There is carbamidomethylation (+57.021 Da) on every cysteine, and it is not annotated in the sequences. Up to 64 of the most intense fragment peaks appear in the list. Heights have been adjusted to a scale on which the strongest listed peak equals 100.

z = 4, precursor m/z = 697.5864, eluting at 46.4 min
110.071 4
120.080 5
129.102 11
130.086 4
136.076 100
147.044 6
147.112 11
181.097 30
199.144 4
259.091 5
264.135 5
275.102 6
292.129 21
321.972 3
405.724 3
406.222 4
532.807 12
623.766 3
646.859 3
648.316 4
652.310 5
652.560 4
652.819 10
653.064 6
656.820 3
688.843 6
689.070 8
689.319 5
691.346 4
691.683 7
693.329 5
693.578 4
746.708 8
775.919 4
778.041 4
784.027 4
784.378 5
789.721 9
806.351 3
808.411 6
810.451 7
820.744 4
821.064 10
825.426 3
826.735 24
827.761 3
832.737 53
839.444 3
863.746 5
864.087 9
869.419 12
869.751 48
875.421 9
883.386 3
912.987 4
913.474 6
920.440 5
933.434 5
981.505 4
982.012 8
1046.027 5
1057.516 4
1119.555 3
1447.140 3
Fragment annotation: immonium H at 110.071, immonium F at 120.080, y1-H2O at 129.102, y1-NH3 at 130.086, immonium Y at 136.076, y1 at 147.112, internal EE at 259.091, a2 at 264.135, b2-NH3 at 275.102, b2 at 292.129, y8²⁺ at 532.807, y10²⁺ at 646.859, y20⁴⁺ at 656.820, parent-NH3⁴⁺ at 693.329, parent-NH3⁴⁺ isotope at 693.578, y17³⁺ at 746.708, y18³⁺ at 789.721, y6 at 808.411, y19³⁺ at 832.737, y13²⁺ at 839.444, y20³⁺ at 875.421, y15²⁺ at 981.505, y15²⁺ isotope at 982.012, y16²⁺ at 1046.027, y17²⁺ at 1119.555
Interpretation: YQEEFEHFQQELDKKKEEFQK
P(correct): 0.99
Modifications: none; Calculated monoisotopic mass: 2786.3188 Da; Precursor error: -0.8 ppm; Share of listed intensity explained: 52%; Taxon: Homo sapiens; Observed mass: 2786.316 Da; Stretches of unproven order: H7-F8, Q9-E11, L12-D13, K16-Q20

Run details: Derived from Homo sapiens. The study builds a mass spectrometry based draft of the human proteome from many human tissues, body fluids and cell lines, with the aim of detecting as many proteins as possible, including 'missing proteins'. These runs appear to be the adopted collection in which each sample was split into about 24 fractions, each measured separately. The digest was prepared with trypsin. MS/MS fragmentation: HCD.